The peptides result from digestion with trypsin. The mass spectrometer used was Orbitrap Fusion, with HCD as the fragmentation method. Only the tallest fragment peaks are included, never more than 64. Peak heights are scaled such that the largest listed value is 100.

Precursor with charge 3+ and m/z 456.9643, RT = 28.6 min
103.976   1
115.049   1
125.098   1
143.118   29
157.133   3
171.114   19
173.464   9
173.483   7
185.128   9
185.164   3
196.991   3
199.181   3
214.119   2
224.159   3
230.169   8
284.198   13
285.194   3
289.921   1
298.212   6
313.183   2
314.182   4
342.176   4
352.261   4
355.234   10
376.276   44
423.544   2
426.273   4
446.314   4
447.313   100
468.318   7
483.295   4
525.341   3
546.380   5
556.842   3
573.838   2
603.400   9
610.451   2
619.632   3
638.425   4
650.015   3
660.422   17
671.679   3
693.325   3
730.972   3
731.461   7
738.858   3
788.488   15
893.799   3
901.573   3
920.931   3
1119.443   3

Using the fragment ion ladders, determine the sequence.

Precursor: m/z 456.9643; charge: 3+; neutral mass: 1367.871 Da.

y ladder, starting at 19.018 for water plus a proton, read from the C-terminus:
y1 376.276: +357.258 = K(+229.16)
y2 447.313: +71.037 = A
y3 546.380: +99.067 = V
y4 603.400: +57.020 = G
y5 660.422: +57.022 = G
y6 731.461: +71.039 = A
y7 788.488: +57.027 = G
y8 901.573: +113.085 = L/I
Taking the last y ion from MH+ leaves 467.31 = a gap that this step does not resolve

b series, N-terminal residue first, counted from a proton (1.007):
b2 171.114: +170.107 = possibly A + V, or G + L/I
b3 284.198: +113.084 = L/I
b4 355.234: +71.036 = A
b5 468.318: +113.084 = L/I
b7 638.425: +170.107 = possibly A + V, or G + L/I

So far the sequence reads [gap 170.107]LALLGAGGVAK[TMT6plex], with masses in place of the unread parts. L = Leu or Ile.

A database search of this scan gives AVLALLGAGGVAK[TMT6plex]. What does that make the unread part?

- AV: calculated 170.106, observed 170.107
The peptide's calculated mass is 1367.870 Da.

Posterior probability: 0.99
Explained peaks: {"y1": 376.28, "y2": 447.31, "y2^2": 224.16, "y3": 546.38, "y4": 603.40, "y5": 660.42, "y6": 731.46, "y7": 788.49, "y8": 901.57, "b2": 171.11, "b3": 284.20, "b4": 355.23, "b5": 468.32, "b7": 638.43, "a2": 143.12, "internal-GG": 115.05, "internal-LA-CO": 157.13, "internal-LA": 185.13, "internal-GGV": 214.12, "internal-LAL": 298.21, "cleaved tag": 230.17}